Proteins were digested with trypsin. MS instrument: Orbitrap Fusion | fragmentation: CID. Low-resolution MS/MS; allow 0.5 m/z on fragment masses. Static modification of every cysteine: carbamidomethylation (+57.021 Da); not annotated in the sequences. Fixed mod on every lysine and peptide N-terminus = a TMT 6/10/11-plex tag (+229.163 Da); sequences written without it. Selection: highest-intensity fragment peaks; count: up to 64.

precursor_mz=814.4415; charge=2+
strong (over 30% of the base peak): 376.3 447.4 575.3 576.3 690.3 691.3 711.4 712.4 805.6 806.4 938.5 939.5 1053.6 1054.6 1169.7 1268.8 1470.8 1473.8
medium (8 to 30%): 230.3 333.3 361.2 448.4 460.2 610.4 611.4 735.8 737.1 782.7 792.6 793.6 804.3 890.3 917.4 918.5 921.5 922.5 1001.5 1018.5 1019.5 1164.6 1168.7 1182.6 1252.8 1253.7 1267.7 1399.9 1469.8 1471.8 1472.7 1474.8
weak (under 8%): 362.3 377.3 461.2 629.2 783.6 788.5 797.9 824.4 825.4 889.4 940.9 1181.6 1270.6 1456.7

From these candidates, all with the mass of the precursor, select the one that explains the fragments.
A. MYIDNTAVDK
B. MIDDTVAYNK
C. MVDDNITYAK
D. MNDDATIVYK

Chosen: C (MVDDNITYAK). Ion matches (b and y): 4 for A, 5 for B, 18 for C and 4 for D.

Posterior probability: 99%
Ions assigned:
m/z 333.3: a1
m/z 361.2: b1
m/z 362.3: b1 isotope
m/z 376.3: y1
m/z 377.3: y1 isotope
m/z 447.4: y2
m/z 448.4: y2 isotope
m/z 460.2: b2
m/z 461.2: b2 isotope
m/z 575.3: b3
m/z 576.3: b3 isotope
m/z 610.4: y3
m/z 690.3: b4
m/z 711.4: y4
m/z 804.3: b5
m/z 805.6: precursor-H2O^2
m/z 806.4: precursor-NH3^2
m/z 824.4: y5
m/z 889.4: a6
m/z 917.4: b6
m/z 921.5: y6-NH3
m/z 938.5: y6
m/z 1001.5: b7-NH3
m/z 1018.5: b7
m/z 1053.6: y7
m/z 1164.6: b8-NH3
m/z 1168.7: y8
m/z 1181.6: b8
m/z 1267.7: y9